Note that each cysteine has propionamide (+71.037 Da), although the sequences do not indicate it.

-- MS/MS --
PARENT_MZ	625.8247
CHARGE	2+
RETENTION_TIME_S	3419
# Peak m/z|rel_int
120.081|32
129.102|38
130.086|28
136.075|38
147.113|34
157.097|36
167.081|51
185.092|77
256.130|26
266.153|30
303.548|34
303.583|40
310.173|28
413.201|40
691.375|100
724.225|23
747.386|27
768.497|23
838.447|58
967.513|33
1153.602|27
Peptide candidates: {"PSVEFPGNLYK": "99%"}
Modifications: none; Elemental formula: C59H87N13O17; Precursor mass error: +0.4 ppm; Backbone bonds with an ion: 6 of 10; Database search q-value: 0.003; Protein: StAR-related lipid transfer protein 5 (STARD5, A1A4M6); Position in protein: 42-52; Taxon: Bos taurus; Order not fixed by the main ion series: V3-E4, P6-L9
Marked peaks: 120.081 is immonium F, 129.102 is y(1)-H2O, 130.086 is y(1)-NH3, 136.075 is immonium Y, 147.113 is y(1), 157.097 is a(2), 167.081 is b(2)-H2O, 185.092 is b(2), 266.153 is b(3)-H2O, 310.173 is y(2), 413.201 is b(4), 691.375 is y(6), 838.447 is y(7), 1153.602 is y(10)

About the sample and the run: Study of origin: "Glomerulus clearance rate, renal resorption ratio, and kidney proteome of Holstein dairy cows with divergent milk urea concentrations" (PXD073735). The sample derives from Bos taurus. Sample details: strain: German Holstein; material: kidney cortex and medulla; medium: total mixed ration, 15% crude protein. Digestion of the proteins employed trypsin. What were the spectra measured on? Q Exactive HF.